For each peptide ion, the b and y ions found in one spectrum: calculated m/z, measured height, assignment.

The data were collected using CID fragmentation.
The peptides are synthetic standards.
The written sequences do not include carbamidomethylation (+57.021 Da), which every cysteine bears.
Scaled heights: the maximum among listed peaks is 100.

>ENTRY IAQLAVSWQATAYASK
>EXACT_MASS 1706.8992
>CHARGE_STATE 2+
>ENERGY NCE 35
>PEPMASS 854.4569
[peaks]
m=305.182;h=15 = y3+
m=313.187;h=9 = b3+
m=420.217;h=1 = y8++
m=426.271;h=7 = b4+
m=468.245;h=31 = y4+
m=497.308;h=14 = b5+
m=539.282;h=20 = y5+
m=556.772;h=3 = y10++
m=596.377;h=28 = b6+
m=606.306;h=1 = y11++
m=640.330;h=26 = y6+
m=683.409;h=13 = b7+
m=711.367;h=26 = y7+
m=762.396;h=10 = y14++
m=797.915;h=6 = y15++
m=839.426;h=42 = y8+
m=869.488;h=16 = b8+
m=997.547;h=19 = b9+
m=1025.505;h=53 = y9+
m=1068.584;h=22 = b10+
m=1112.537;h=100 = y10+
m=1169.631;h=12 = b11+
m=1211.605;h=57 = y11+
m=1240.668;h=10 = b12+
m=1282.643;h=41 = y12+
m=1395.727;h=8 = y13+
m=1403.732;h=18 = b13+
m=1474.769;h=11 = b14+
m=1523.785;h=1 = y14+
m=1561.801;h=12 = b15+

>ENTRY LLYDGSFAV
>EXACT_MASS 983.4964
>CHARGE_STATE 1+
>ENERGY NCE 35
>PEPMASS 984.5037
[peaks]
m=336.192;h=3 = y3+
m=390.239;h=1 = b3+
m=423.224;h=2 = y4+
m=480.245;h=2 = y5+
m=505.266;h=2 = b4+
m=562.287;h=8 = b5+
m=595.272;h=37 = y6+
m=649.319;h=8 = b6+
m=758.336;h=100 = y7+
m=796.388;h=47 = b7+
m=867.425;h=69 = b8+
m=871.420;h=4 = y8+

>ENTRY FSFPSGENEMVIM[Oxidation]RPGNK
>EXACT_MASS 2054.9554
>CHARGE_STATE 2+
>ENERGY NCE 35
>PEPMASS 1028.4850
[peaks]
m=318.177;h=1 = y3+
m=382.176;h=1 = b3+
m=415.230;h=11 = y4+
m=479.229;h=2 = b4+
m=531.283;h=2 = y9++
m=566.261;h=1 = b5+
m=571.331;h=15 = y5+
m=623.282;h=1 = b6+
m=652.826;h=2 = y11++
m=717.347;h=3 = y12++
m=718.366;h=19 = y6+
m=745.858;h=10 = y13++
m=752.325;h=4 = b7+
m=789.374;h=3 = y14++
m=821.374;h=3 = b14++
m=831.451;h=35 = y7+
m=837.901;h=100 = y15++
m=866.368;h=9 = b8+
m=869.900;h=3 = b15++
m=898.411;h=1 = b16++
m=911.435;h=44 = y16++
m=930.519;h=16 = y8+
m=955.432;h=17 = b17++
m=995.411;h=10 = b9+
m=1061.559;h=14 = y9+
m=1126.451;h=6 = b10+
m=1190.602;h=9 = y10+
m=1225.519;h=11 = b11+
m=1304.645;h=21 = y11+
m=1338.604;h=4 = b12+
m=1433.688;h=5 = y12+
m=1485.639;h=2 = b13+
m=1490.709;h=6 = y13+
m=1577.741;h=11 = y14+
m=1641.740;h=8 = b14+
m=1674.794;h=7 = y15+
m=1795.814;h=1 = b16+
m=1908.894;h=1 = y17+

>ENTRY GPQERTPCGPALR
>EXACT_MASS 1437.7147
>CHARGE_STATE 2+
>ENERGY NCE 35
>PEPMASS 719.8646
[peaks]
m=283.140;h=3 = b3+
m=288.203;h=4 = y2+
m=335.169;h=1 = b6++
m=337.176;h=1 = y6++
m=359.240;h=2 = y3+
m=383.696;h=1 = b7++
m=412.183;h=7 = b4+
m=436.226;h=2 = y8++
m=456.293;h=11 = y4+
m=463.711;h=3 = b8++
m=492.222;h=7 = b9++
m=513.314;h=18 = y5+
m=514.277;h=100 = y9++
m=568.284;h=34 = b5+
m=576.267;h=17 = b11++
m=578.798;h=11 = y10++
m=632.809;h=6 = b12++
m=642.828;h=7 = y11++
m=669.331;h=26 = b6+
m=673.345;h=8 = y6+
m=691.354;h=25 = y12++
m=766.384;h=3 = b7+
m=770.398;h=100 = y7+
m=871.445;h=60 = y8+
m=926.415;h=12 = b8+
m=983.436;h=20 = b9+
m=1027.547;h=1 = y9+
m=1080.489;h=1 = b10+
m=1151.526;h=15 = b11+
m=1156.589;h=1 = y10+
m=1264.610;h=35 = b12+
m=1284.648;h=1 = y11+
m=1381.700;h=1 = y12+

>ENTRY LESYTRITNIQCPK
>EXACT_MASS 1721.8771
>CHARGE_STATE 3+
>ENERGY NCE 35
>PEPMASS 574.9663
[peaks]
m=243.134;h=11 = b2+
m=244.166;h=2 = y2+
m=266.631;h=1 = y4++
m=323.173;h=1 = y5++
m=330.166;h=1 = b3+
m=375.693;h=1 = b6++
m=380.195;h=1 = y6++
m=404.196;h=1 = y3+
m=430.718;h=1 = y7++
m=432.235;h=1 = b7++
m=482.759;h=2 = b8++
m=487.260;h=1 = y8++
m=493.229;h=1 = b4+
m=532.255;h=3 = y4+
m=594.277;h=1 = b5+
m=596.322;h=1 = b10++
m=615.835;h=5 = y10++
m=645.339;h=1 = y5+
m=660.351;h=1 = b11++
m=697.366;h=7 = y11++
m=740.882;h=100 = y12++
m=750.378;h=1 = b6+
m=759.382;h=3 = y6+
m=788.893;h=1 = b13++
m=805.404;h=8 = y13++
m=860.429;h=1 = y7+
m=863.462;h=1 = b7+
m=964.510;h=1 = b8+
m=973.514;h=1 = y8+
m=1078.553;h=1 = b9+
m=1191.637;h=1 = b10+

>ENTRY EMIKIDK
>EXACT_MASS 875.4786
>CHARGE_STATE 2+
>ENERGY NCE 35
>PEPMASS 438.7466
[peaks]
m=147.113;h=47 = y1+
m=251.638;h=2 = b4++
m=252.163;h=3 = y4++
m=261.090;h=16 = b2+
m=262.140;h=34 = y2+
m=308.180;h=15 = b5++
m=308.705;h=15 = y5++
m=365.694;h=31 = b6++
m=374.174;h=39 = b3+
m=374.225;h=39 = y6++
m=375.224;h=36 = y3+
m=502.269;h=13 = b4+
m=503.319;h=34 = y4+
m=615.353;h=20 = b5+
m=616.403;h=51 = y5+
m=730.380;h=100 = b6+
m=747.443;h=19 = y6+